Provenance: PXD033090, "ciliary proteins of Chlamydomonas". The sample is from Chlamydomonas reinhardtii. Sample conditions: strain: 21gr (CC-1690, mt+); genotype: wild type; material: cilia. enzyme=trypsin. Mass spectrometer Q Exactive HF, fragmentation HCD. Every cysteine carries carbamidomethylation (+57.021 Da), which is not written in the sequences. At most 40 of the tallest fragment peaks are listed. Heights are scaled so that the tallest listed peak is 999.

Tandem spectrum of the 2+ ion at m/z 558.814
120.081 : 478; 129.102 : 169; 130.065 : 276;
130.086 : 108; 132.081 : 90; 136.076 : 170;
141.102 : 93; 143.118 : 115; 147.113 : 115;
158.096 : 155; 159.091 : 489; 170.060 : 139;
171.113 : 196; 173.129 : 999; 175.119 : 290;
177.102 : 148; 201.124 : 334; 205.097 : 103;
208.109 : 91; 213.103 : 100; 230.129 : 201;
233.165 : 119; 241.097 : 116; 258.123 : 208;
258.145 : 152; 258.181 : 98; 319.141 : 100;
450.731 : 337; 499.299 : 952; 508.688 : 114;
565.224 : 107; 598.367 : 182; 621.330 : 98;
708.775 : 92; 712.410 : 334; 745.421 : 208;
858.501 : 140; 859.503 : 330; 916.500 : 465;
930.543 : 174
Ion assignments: 175.119 is y1+, 499.299 is y5+, 598.367 is y6+, 712.410 is y7+, 916.500 is y9+, 201.124 is b2+, 258.145 is b3+, 173.129 is a2+, 143.118 is LG-CO internal, 171.113 is LG internal, 177.102 is GF-CO internal, 205.097 is GF internal, 319.141 is GFN internal, 120.081 is F immonium
Ranking:
1. SLGFNVPLGGR (secure, 99%)
Mods: none
Molecular formula: C50H81N15O14
Theoretical neutral mass: 1115.6087 Da
Matched intensity: 53%
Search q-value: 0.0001
From protein: Uncharacterized protein (CHLRE_01g025400v5, A0A2K3E6E5)
Position in protein: 4718-4728
Organism: Chlamydomonas reinhardtii
Measured neutral mass: 1115.613 Da
Order not shown by the fragments: S1-L2, P7-G10